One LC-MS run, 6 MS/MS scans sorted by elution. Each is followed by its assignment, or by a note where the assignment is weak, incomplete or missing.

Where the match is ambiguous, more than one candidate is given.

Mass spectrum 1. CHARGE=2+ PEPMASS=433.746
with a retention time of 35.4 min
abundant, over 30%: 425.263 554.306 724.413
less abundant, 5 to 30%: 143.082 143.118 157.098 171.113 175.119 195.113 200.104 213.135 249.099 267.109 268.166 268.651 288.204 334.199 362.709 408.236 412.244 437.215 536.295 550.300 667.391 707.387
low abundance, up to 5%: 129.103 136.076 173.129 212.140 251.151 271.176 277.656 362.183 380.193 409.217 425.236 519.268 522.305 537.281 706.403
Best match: [+43.0058]-VGLEHLR
Chance of being right: 85%
Also possible: anything else, probability 15%
Interpreted peaks: 143.08 is b_1, 143.12 is int(GL-CO), 171.11 is int(GL), 175.12 is y_1, 200.10 is b_2, 249.10 is int(EH-H2O), 251.15 is int(HL), 267.11 is int(EH), 268.65 is y_4-H2O²⁺, 271.18 is y_2-NH3, 277.66 is y_4²⁺, 288.20 is y_2, 334.20 is y_5²⁺, 362.18 is int(LEH-H2O), 362.71 is y_6²⁺, 380.19 is int(LEH), 408.24 is y_3-NH3, 425.24 is prec-NH3²⁺, 425.26 is y_3, 437.22 is int(GLEH), 536.30 is y_4-H2O, 537.28 is y_4-NH3, 554.31 is y_4, 667.39 is y_5, 706.40 is y_6-H2O, 707.39 is y_6-NH3, 724.41 is y_6

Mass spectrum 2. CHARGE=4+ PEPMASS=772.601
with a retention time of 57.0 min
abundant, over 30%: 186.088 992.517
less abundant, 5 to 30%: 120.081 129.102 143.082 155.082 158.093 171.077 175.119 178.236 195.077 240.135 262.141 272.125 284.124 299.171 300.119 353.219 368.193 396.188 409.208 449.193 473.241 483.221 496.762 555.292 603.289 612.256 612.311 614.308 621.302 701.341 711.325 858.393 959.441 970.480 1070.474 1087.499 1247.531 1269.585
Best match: GPP[+15.9949]GPAGAP[+15.9949]GP[+15.9949]QGFQGNPGEP[+15.9949]GEP[+15.9949]GVSGPMGPR
Chance of being right: 25%
Also possible: GP[+15.9949]PGPAGAP[+15.9949]GPQGFQGNP[+15.9949]GEP[+15.9949]GEP[+15.9949]GVSGPMGPR, probability 10%; anything else, probability 65%
Localization is not certain.
Interpreted peaks, assuming the first: 120.08 is Imm-F, 155.08 is b_2, 158.09 is y_1-NH3, 175.12 is y_1, 240.14 is a_3, 603.29 is b_8-H2O, 614.31 is y_6, 621.30 is b_8, 701.34 is y_7, 970.48 is y_10, 1269.59 is y_13

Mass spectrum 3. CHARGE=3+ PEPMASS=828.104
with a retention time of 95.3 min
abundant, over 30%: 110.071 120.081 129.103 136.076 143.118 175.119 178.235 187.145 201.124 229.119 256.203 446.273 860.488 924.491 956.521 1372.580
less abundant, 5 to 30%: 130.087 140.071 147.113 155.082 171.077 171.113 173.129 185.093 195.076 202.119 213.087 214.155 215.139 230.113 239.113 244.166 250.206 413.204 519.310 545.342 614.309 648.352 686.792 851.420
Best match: unassigned

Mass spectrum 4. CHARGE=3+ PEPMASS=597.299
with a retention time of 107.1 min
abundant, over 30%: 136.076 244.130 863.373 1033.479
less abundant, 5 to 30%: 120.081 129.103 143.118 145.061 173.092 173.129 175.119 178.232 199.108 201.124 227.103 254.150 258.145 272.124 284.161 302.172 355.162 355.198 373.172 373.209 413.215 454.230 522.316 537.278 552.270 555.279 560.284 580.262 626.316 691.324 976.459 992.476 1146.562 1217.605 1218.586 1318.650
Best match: [+57.0215]-DVTVTAIGIGDMFHEK
Chance of being right: 65%
Also possible: D[+57.0215]VTVTAIGIGDMFHEK, probability 5%; anything else, probability 30%
Localization is not certain.
Interpreted peaks, assuming the first: 120.08 is Imm-F, 129.10 is y_1-H2O, 145.06 is a_1, 173.09 is int(TA), 173.13 is int(VT-CO), 201.12 is int(VT), 244.13 is a_2, 258.15 is y_2-H2O, 272.12 is b_2, 284.16 is int(TVT-H2O), 302.17 is int(TVT), 355.16 is b_3-H2O, 373.17 is b_3, 373.21 is int(TVTA), 413.22 is y_3, 454.23 is b_4-H2O, 555.28 is b_5-H2O, 560.28 is y_4, 626.32 is b_6-H2O, 691.32 is y_5, 863.37 is y_7, 976.46 is y_8, 1033.48 is y_9, 1146.56 is y_10, 1217.61 is y_11, 1318.65 is y_12

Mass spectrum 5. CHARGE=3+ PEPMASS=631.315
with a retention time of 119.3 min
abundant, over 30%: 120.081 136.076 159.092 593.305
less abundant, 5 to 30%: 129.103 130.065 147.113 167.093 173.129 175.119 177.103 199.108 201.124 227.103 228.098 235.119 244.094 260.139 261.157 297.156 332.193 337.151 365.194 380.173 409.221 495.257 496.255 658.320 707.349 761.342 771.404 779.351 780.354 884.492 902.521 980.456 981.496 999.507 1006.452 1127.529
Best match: [+57.0215]-TWGLHLFSWNPSYAR
Chance of being right: 65%
Also possible: TWGLH[+57.0215]LFSWNPSYAR, probability 10%; anything else, probability 25%
Localization is not certain.
Interpreted peaks, assuming the first: 120.08 is Imm-F, 136.08 is Imm-Y, 159.09 is Imm-W, 175.12 is y_1, 297.16 is y_5²⁺, 409.22 is y_3, 496.26 is y_4, 593.31 is y_5, 707.35 is y_6, 980.46 is y_8, 981.50 is b_8-H2O, 999.51 is b_8, 1127.53 is y_9

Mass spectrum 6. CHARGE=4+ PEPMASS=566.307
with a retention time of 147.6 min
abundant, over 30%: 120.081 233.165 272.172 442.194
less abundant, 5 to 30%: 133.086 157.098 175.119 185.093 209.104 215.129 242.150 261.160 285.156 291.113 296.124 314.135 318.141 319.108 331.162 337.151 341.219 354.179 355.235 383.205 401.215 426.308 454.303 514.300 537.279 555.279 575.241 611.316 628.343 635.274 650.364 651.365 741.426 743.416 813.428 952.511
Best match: no reliable match

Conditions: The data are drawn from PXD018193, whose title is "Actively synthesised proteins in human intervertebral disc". The origin of the sample is Homo sapiens. Conditions of this sample: material: nucleus pulposus; clinical group: adolescent idiopathic scoliosis (young, non-degenerated); treatment: ex vivo explant culture with heavy arginine and lysine in hypoxia (1% oxygen); time: 7 days; medium: arginine- and lysine-free alpha-MEM with 10% dialysed FBS, Arg6 and Lys4. The digesting enzyme was trypsin. Spectra were recorded on Orbitrap Fusion Lumos using HCD fragmentation.